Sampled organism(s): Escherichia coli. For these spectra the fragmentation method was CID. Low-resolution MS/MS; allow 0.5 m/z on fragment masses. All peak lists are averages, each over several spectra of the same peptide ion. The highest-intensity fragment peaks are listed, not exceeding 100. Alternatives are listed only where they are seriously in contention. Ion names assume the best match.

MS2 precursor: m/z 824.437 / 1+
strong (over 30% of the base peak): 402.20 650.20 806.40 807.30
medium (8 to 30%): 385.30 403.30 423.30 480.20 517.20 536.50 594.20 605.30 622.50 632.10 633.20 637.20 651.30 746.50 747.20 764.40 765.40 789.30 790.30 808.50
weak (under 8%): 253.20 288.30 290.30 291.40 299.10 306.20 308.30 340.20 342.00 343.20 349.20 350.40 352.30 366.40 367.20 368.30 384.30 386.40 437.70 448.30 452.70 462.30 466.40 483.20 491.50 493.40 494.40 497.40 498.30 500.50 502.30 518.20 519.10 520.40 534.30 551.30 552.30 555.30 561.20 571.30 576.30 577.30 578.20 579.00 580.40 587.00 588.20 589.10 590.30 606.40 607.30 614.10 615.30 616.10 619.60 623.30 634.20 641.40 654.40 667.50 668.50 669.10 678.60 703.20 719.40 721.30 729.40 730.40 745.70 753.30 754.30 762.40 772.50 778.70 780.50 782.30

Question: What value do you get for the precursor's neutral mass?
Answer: 823.430 Da, from (m/z − 1.00728) × 1.

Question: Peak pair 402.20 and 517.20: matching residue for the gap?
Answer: For a gap of 115.00, the match is aspartate (D), with residue mass 115.03.

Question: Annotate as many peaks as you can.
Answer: 402.20 = y_3, 517.20 = y_4, 423.30 = b_4, 650.20 = b_6, 632.10 = b_6-H2O, 806.40 = precursor-H2O, 807.30 = precursor-NH3, 403.30 = y_3 isotope, 518.20 = y_4 isotope, 651.30 = b_6 isotope

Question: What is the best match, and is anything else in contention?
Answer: {"AVHDNLR": 0.99}

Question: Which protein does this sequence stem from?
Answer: Pyridoxine 4-dehydrogenase (pdxI, P25906), residues 107 to 113.